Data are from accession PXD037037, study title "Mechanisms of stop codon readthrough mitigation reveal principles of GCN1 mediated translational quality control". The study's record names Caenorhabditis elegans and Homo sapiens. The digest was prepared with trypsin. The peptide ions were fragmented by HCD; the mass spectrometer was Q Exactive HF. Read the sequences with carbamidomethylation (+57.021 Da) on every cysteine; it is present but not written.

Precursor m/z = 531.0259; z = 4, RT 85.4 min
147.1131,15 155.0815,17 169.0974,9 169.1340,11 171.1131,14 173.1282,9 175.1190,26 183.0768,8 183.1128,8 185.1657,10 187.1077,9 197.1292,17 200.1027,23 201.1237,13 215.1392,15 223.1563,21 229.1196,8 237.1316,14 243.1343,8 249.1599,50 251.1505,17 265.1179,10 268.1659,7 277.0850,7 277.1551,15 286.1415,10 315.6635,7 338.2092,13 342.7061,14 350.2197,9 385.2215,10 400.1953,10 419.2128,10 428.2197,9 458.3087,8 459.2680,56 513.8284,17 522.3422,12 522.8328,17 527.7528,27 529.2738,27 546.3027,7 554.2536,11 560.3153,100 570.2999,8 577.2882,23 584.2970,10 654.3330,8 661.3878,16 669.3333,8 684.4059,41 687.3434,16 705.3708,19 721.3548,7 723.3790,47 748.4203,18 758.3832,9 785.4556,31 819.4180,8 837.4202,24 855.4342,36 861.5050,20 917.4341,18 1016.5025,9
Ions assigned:
147.1131	y1 +K
385.2215	y3 +HT
529.2738	y5 +GS
315.6635	y6^2+ +T
687.3434	y7 +G
758.3832	y8 +A
855.4342	y9 +P
428.2197	y9^2+
197.1292	b2 +VP
917.4341	b9
1016.5025	b10 +V
577.2882	b11^2+ +H
669.3333	y7-H2O
837.4202	y9-H2O
419.2128	y9-H2O^2+
169.1340	a2
268.1659	int(PGI)
350.2197	int(VHI)
Assignment: VPGINGDTYVHIPAGTGSHTK, 0.99
Modified residues: none; Chemical formula: C93H145N27O30; Monoisotopic mass: 2120.0651 Da; Error: +4.4 ppm; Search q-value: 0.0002; Protein match: DnaJ homolog dnj-10 (dnj-10, Q8TA83); Position in protein: 321-341; Order taken from the database: V1-P2, G3-Y9, G17-S18, H19-T20